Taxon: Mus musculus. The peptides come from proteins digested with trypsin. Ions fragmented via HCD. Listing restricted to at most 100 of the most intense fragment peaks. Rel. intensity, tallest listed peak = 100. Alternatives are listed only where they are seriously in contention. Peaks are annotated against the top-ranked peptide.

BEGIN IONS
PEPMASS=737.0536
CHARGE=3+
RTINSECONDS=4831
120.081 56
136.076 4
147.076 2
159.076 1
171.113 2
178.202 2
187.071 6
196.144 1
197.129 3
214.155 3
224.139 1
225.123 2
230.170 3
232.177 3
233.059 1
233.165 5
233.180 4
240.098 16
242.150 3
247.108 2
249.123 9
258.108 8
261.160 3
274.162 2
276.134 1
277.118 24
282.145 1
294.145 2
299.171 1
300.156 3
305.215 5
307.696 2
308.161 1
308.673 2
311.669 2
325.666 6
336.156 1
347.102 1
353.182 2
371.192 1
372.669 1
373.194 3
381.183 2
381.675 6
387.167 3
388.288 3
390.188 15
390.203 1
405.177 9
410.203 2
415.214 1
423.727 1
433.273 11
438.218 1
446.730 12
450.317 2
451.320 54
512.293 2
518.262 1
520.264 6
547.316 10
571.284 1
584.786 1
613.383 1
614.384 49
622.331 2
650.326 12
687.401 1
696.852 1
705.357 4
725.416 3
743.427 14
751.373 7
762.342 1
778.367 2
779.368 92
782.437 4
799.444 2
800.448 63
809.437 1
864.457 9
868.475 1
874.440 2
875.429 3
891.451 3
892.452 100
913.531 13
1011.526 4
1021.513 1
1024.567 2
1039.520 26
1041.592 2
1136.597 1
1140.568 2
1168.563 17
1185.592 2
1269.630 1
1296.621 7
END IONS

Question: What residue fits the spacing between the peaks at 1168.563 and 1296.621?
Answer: Peak-to-peak difference 128.058; matches glutamine (Q), residue mass 128.059.

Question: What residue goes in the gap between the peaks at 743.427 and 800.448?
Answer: Between the peaks lies a gap of 57.021, matching glycine (G), for which the residue mass is 57.021.

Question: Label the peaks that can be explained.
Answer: 892.452 is b5; 779.368 is b4; 800.448 is y4; 120.081 is imm. F; 451.320 is y1; 614.384 is y2; 1039.520 is b6; 277.118 is int(FE); 1168.563 is b7; 240.098 is int(EQ-H2O); 743.427 is y3; 913.531 is y5; 650.326 is b3; 433.273 is b1; 547.316 is b2; 249.123 is int(FE-CO); 405.177 is int(FEQ); 864.457 is a5; 258.108 is int(EQ); 1296.621 is b8; 751.373 is a4; 187.071 is int(GE); 305.215 is cleaved tag; 233.165 is int(LF-CO); 782.437 is y4-H2O; 1011.526 is a6; 136.076 is imm. Y; 242.150 is int(QL); 300.156 is int(LGE); 875.429 is b5-NH3; 214.155 is int(QL-CO); 261.160 is int(LF); 725.416 is y3-H2O; 387.167 is int(FEQ-H2O); 874.440 is b5-H2O; 171.113 is int(LG); 1041.592 is y6; 1024.567 is y6-NH3; 622.331 is a3; 512.293 is y6-H2O^2; 307.696 is y2^2; 1140.568 is a7; 353.182 is int(EQL-H2O); 233.059 is int(CE); 518.262 is int(LFEQ); 390.203 is int(ELF); 1021.513 is b6-H2O; 762.342 is b4-NH3; 299.171 is int(QLG); 371.192 is int(EQL); 282.145 is int(LGE-H2O); 347.102 is int(NCE); 159.076 is int(GE-CO)

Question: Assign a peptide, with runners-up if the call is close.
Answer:
#1 [+304.2071]-QNCELFEQLGEYK[+304.2071], probability 99%

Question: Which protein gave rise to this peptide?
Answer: Albumin (ALB, P02768, Homo sapiens), residues 414 to 426.

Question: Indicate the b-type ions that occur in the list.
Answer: b1, b2, b3, b4, b5, b6, b7 and b8.

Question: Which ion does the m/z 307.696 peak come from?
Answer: The peak at m/z 307.696 is assigned to y2^2, which represents the last 2 residues (YK), charge 2+.